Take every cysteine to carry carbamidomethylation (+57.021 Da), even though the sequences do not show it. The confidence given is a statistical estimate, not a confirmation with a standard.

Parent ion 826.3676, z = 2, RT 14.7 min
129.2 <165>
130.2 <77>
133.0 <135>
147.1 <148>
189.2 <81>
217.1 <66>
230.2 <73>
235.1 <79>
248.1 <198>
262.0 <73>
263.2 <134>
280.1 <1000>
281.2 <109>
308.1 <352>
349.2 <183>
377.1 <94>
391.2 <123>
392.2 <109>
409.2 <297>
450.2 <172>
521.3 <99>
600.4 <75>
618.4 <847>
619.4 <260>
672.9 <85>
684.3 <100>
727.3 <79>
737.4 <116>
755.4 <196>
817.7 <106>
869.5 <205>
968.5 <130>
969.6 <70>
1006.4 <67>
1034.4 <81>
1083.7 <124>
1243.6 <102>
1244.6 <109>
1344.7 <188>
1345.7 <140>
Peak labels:
129.2	y1-18
133.0	a1
147.1	y1
230.2	y2-18
248.1	y2
280.1	a2
308.1	b2
349.2	y3
391.2	b3-18
409.2	b3
450.2	y4
521.3	y5
600.4	y6-18
618.4	y6
619.4	y6 isotope
672.9	y12(2+)
684.3	b5
737.4	y7-18 or y13-18(2+)
755.4	y7
817.7	precursor-18(2+)
869.5	y8
968.5	y9
969.6	y9 isotope
1006.4	a8
1034.4	b8
1083.7	y10
1243.6	y11
1344.7	y12
1345.7	y12 isotope
Interpretation: CFTCN(deam)VNHPATTTK
Conf.: confident, 99%
Chemical formula: C68H106N20O24S2
Calculated monoisotopic mass: 1650.7130 Da
Intensity explained: 85%
Cleavages seen: 12 of 13
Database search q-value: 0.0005
Precursor neutral mass: 1650.721 Da
Order taken from the database: C1-F2

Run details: The analysed material came from Sus scrofa domesticus. Proteomics of seminal plasma extracellular vesicles from boars with extremely high or low sperm motility, to find protein biomarkers related to sperm motility. Twelve boars were studied, six per motility group. Sample conditions: strain: Yorkshire; material: seminal plasma extracellular vesicles; extract: ultracentrifugation-isolated vesicles, urea lysis, FASP trypsin digest. Digestion: trypsin. Spectra were recorded on Orbitrap Fusion using HCD fragmentation. Expect fragment mass errors of up to 0.5 m/z.